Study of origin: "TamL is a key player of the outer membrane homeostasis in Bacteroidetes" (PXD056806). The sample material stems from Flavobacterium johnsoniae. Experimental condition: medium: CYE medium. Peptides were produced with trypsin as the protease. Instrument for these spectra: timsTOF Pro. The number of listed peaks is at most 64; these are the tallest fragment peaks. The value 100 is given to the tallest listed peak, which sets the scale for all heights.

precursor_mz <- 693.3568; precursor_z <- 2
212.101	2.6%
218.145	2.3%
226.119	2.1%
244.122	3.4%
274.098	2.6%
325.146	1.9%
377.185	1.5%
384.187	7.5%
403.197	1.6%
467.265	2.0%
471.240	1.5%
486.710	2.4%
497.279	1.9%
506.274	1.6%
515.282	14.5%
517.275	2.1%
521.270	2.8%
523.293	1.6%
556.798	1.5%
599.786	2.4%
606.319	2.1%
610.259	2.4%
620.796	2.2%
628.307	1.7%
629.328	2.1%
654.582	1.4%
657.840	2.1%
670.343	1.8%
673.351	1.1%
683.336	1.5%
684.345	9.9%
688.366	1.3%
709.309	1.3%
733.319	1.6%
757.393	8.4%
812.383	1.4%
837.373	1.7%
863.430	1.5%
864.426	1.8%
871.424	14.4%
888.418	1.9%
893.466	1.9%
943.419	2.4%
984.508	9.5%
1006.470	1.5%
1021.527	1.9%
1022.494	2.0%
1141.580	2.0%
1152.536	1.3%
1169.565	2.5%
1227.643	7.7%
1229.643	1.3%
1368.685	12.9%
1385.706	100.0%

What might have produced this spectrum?
1. ASDKINAYGTFAK (almost certain)

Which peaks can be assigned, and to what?
b3+ at 274.098 | int GTFA at 377.185 | b4-H2O+ at 384.187 | b5-H2O+ at 497.279 | b5+ at 515.282 | y5+ at 523.293 | y10++ at 556.798 | b6+ at 629.328 | y12++ at 657.840 | b7-NH3+ at 683.336 | prec-H2O++ at 684.345 | y7+ at 757.393 | b8+ at 863.430 | y8+ at 871.424 | y9+ at 984.508 | y11+ at 1227.643 | prec+ at 1385.706

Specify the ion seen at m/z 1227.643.
That peak, m/z 1227.643, is y11+: the last 11 residues (DKINAYGTFAK), charge 1+.

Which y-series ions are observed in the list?
y5, y7, y8, y9, y10, y11 and y12.